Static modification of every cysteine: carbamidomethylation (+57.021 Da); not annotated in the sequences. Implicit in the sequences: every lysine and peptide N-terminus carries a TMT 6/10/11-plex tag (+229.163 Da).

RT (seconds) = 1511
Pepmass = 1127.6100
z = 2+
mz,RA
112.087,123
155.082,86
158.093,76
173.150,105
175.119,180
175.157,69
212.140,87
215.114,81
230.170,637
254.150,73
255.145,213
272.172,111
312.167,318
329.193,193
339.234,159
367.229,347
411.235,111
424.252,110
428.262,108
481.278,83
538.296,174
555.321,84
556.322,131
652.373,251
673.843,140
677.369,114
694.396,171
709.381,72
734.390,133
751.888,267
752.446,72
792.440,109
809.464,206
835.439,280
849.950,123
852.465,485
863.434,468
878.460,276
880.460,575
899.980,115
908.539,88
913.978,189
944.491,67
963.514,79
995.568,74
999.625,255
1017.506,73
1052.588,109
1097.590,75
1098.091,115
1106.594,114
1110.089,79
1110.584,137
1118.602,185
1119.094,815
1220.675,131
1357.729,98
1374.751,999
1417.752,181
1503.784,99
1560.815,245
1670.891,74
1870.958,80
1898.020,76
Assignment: HGNRGEPGPAGSVGPVGAVGPR [secure, 99%]
Theoretical neutral mass: 2253.1930 Da
Precursor error: +5.5 ppm
Protein: Collagen alpha-2(I) chain (Col1a2, Q01149)
Species: Mus musculus
Peak assignments:
112.087: immonium R-NH3
155.082: PG internal
158.093: y1-NH3
175.119: y1
230.170: cleaved tag
254.150: VGP internal
255.145: y2-NH3
272.172: y2
312.167: y3-NH3
329.193: y3
339.234: a1
367.229: b1
411.235: y4-NH3
424.252: b2
428.262: y4
481.278: PVGAVG internal
538.296: b3
556.322: y6
673.843: b12^2
677.369: b4-NH3
694.396: b4
734.390: b5-NH3
751.888: b14^2
752.446: y8
792.440: y9-NH3
809.464: y9
849.950: b16^2
852.465: a6
863.434: b6-NH3
878.460: b17^2
880.460: b6
908.539: y10
913.978: b18^2
944.491: y21^2
963.514: b19^2
995.568: y11
1017.506: b8-NH3
1052.588: y12
1106.594: y13-NH3
1118.602: prec-H2O^2
1119.094: prec-NH3^2
1220.675: y14
1357.729: y16-NH3
1374.751: y16
1503.784: y17
1560.815: y18
1870.958: y21-NH3

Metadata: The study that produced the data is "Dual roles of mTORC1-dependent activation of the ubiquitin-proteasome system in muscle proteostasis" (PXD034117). The biological material was derived from Mus musculus. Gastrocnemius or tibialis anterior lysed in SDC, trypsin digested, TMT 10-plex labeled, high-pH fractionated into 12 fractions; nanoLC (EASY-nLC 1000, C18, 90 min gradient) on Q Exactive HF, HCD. Recorded for this sample: material: skeletal muscle. The enzyme used for digestion was trypsin. Acquired on Q Exactive HF.